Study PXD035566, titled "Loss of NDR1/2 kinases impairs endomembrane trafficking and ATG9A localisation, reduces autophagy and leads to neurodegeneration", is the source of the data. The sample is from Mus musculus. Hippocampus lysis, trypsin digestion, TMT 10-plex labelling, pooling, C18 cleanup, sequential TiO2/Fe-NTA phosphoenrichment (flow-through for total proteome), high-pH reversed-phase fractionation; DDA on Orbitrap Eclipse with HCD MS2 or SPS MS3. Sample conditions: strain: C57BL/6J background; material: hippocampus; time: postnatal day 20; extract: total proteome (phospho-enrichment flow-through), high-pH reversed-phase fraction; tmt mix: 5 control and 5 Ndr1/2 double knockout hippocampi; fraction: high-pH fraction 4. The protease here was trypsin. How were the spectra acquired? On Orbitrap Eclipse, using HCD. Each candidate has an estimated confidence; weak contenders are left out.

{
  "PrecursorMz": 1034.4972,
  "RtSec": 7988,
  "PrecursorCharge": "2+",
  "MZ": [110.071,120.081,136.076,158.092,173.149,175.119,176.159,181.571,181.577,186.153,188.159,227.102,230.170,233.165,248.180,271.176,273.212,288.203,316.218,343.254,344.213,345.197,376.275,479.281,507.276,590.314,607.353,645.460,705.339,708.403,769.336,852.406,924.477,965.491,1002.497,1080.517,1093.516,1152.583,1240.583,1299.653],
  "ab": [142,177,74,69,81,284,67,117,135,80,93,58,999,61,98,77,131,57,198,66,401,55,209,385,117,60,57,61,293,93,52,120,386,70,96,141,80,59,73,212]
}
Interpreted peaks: 175.12 y1 +R, 288.20 y2 +I, 607.35 y5 +ATF, 708.40 y6 +T, 924.48 y8 +SE, 1152.58 y10 +LD, 1299.65 y11 +F, 344.21 b1 +[TMT6plex]-N, 507.28 b2 +Y, 769.34 b4 +M[Oxidation]D, 158.09 y1-NH3, 271.18 y2-NH3, 590.31 b3-CH4SO, 705.34 b4-CH4SO, 852.41 b5-CH4SO, 965.49 b6-CH4SO, 1080.52 b7-CH4SO, 316.22 a1, 479.28 a2, 1002.50 p-CH4SO++, 120.08 immonium F, 136.08 immonium Y, 230.17 intact tag
Proposed peptide: [TMT6plex]-NYM[Oxidation]DFLDSETATFIR - 0.99
Mods: a TMT 6/10/11-plex tag on the N-terminus and oxidation on M3
Elemental formula: C89[13C]4H139N20[15N]O30S
Calculated mass: 2066.9822 Da
Error: -1.1 ppm
Share of listed intensity explained: 74%
Bond coverage: 9 of 14
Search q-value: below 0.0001
Organism: Mus musculus
Precursor neutral mass: 2066.980 Da
Residues the ladder does not order: M3-D4, L6-D7, S8-E9, A11-F13